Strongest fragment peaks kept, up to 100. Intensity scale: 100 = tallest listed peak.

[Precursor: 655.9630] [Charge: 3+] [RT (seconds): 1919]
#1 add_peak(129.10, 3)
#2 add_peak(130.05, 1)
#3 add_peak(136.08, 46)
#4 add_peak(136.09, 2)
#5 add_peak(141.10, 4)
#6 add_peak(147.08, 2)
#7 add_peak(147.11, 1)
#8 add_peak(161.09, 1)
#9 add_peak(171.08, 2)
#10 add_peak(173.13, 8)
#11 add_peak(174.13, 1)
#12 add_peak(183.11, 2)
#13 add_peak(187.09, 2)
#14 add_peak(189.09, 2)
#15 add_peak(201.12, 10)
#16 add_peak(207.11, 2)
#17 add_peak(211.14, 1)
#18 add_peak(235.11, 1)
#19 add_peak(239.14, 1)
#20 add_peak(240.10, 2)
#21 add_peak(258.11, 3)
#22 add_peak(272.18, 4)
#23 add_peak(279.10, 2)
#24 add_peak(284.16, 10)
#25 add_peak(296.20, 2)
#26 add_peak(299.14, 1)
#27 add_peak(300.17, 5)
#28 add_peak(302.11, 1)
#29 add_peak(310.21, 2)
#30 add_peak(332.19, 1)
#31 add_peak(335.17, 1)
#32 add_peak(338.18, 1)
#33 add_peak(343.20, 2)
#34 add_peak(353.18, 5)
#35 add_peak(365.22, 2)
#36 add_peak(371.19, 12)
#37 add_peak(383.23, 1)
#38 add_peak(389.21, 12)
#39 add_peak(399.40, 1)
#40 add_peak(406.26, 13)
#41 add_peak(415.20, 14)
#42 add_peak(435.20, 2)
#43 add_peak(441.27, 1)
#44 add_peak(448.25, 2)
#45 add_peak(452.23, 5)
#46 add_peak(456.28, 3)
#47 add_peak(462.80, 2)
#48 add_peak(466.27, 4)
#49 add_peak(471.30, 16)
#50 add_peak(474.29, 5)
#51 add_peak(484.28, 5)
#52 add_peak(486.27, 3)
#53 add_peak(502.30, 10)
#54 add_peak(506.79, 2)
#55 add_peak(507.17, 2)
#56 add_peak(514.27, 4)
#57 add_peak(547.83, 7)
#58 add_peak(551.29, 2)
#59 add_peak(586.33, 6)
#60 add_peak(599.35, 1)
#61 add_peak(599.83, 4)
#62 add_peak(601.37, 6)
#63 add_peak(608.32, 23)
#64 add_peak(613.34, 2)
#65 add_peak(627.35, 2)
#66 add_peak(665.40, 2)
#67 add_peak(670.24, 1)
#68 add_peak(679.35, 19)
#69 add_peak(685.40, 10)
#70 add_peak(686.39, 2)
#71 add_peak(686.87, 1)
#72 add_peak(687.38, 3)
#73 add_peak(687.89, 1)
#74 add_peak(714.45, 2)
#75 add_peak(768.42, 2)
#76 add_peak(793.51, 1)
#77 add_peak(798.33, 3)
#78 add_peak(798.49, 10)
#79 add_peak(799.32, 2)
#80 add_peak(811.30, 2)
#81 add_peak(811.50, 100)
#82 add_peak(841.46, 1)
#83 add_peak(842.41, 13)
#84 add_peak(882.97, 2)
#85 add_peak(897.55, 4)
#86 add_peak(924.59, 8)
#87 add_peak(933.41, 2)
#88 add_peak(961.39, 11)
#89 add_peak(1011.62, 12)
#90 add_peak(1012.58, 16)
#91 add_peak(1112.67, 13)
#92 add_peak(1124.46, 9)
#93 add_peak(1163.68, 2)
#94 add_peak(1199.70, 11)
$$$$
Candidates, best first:
* KYDFEDYYYAGVNYR, confident, 99%
Modified residues: none
Formula: C93H120N20O28
Calculated mass: 1964.8581 Da
Error: +4.6 ppm
Backbone bonds with an ion: 8 of 14
Measured neutral mass: 1964.867 Da
Stretches of unproven order: K1-D6, Y14-R15
Peak annotations: 136.08 is imm. Y, 608.32 is y5+, 679.35 is y6+, 842.41 is y7+, 961.39 is b7+, 1124.46 is b8+, 452.23 is y3+, 798.33 is b6+, 551.29 is y4+, 435.20 is y3-NH3+, 507.17 is int. DFED, 338.18 is y2+
Probable co-eluting peptide: ISTSLPLVIGGQK/2 at m/z 656.90, with 147.11 is y1+, 201.12 is b2+, 332.19 is y3+, 502.30 is y5+, 601.37 is y6+, 714.45 is y7+, 811.50 is y8+, 924.59 is y9+, 1011.62 is y10+, 1112.67 is y11+, 1199.70 is y12+

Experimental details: The study's record names Cellulophaga lytica and Pseudosulfitobacter pseudonitzschiae. Sample details: material: cells from agar colonies; medium: RMAR agar (1.2% agar). Cleavage enzyme: trypsin. Note that the data were acquired on Orbitrap Exploris 480 with HCD fragmentation.